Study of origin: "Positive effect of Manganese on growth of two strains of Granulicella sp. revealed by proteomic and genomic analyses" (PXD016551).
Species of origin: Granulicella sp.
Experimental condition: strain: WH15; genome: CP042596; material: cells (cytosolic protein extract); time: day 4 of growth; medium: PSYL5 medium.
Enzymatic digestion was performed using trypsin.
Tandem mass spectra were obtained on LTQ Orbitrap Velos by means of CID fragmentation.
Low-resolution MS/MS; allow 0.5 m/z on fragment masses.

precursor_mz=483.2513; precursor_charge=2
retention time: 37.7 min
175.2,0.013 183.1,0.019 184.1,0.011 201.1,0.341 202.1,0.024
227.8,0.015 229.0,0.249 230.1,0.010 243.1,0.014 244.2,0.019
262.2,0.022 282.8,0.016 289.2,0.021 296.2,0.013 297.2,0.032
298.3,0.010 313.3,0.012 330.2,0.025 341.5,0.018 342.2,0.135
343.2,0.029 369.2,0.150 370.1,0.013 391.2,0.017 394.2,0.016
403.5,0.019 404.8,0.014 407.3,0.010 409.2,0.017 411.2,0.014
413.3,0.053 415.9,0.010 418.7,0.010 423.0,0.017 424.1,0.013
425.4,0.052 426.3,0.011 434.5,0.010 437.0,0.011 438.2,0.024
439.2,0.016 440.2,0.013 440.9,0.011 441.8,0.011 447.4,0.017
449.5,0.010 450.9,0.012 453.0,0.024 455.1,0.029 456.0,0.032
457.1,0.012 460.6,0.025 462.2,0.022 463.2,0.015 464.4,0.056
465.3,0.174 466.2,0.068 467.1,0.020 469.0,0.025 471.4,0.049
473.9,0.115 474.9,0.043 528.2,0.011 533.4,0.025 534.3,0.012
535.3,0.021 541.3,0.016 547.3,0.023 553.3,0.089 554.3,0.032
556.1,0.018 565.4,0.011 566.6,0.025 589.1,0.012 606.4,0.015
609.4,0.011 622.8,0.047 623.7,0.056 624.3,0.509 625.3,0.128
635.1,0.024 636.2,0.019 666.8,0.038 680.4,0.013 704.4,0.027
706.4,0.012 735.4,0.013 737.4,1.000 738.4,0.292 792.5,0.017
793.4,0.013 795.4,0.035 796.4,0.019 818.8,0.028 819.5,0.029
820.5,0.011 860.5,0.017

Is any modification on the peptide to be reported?
No, there is none to report.

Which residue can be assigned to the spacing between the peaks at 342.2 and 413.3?
The gap equals 71.1 and corresponds to alanine (A), which has a residue mass of 71.0.

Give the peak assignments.
737.4 [y6] | 624.3 [y5] | 201.1 [a2] | 738.4 [y6+i] | 229.0 [b2] | 369.2 [y6^2] | 342.2 [b3] | 625.3 [y5+i] | 553.3 [y4] | 413.3 [b4] | 554.3 [y4+i] | 819.5 [b7] | 704.4 [b6] | 262.2 [y2] | 535.3 [y4-H2O] | 820.5 [b7+i]

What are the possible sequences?
DIIAQYDK - 0.99